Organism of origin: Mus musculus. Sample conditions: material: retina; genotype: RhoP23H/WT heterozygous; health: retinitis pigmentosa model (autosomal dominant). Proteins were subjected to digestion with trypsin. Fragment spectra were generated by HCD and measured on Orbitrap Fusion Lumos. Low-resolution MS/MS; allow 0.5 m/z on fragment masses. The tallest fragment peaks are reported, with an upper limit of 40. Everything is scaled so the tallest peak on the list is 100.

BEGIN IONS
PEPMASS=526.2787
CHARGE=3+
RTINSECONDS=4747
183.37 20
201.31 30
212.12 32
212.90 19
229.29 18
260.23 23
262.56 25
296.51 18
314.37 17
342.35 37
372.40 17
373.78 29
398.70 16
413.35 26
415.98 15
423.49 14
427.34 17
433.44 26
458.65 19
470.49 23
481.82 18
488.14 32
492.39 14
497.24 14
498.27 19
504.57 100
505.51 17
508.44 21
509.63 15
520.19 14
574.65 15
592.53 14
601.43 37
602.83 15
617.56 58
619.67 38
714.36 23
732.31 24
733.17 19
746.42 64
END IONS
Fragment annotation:
  433.44 y(3)+
  504.57 y(4)+
  617.56 y(5)+
  746.42 y(6)+
  373.78 y(6)++
  423.49 y(7)++
  229.29 b(2)+
  488.14 b(4)+
  732.31 b(6)+
  342.35 b(3)-H2O+
  601.43 b(5)-H2O+
  201.31 a(2)+
  505.51 y(4)+ isotope
Rank 1: EVMQMLVELAK(+43.01)SR
Estimated confidence: 90%
Mods: carbamylation on K11
Explained intensity: 48%
Cleavages seen: 7 of 12
Residues whose order the peaks leave open: E1-V2, M3-Q4, M5-L6, K11-R13